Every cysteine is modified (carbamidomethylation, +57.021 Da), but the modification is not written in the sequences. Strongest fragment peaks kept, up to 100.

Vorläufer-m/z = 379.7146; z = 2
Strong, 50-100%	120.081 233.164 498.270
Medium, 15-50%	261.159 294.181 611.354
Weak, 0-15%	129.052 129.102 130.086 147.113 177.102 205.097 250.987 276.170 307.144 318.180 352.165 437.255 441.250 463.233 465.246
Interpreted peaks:
| m/z | ion |
|---|---|
| 498.270 | y4+ |
| 120.081 | immonium F |
| 233.164 | a2+ |
| 611.354 | y5+ |
| 294.181 | y2+ |
| 261.159 | b2+ |
| 147.113 | y1+ |
| 129.102 | y1-H2O+ |
| 276.170 | y2-H2O+ |
| 318.180 | b3+ |
| 441.250 | y3+ |
| 130.086 | y1-NH3+ |
| 205.097 | int(GF) |
| 437.255 | a4+ |
| 177.102 | int(GF-CO) |
| 352.165 | int(GFF) |
| 465.246 | b4+ |
First choice: FLGFFK
Probability correct: 99%
Mods: none
Calculated monoisotopic mass: 757.4163 Da
Error: -2.2 ppm
Cleavages seen: 5 of 5
Stretches of unproven order: none

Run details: The sample was sourced from Homo sapiens. Protease for the digest: trypsin. Fragmented by HCD.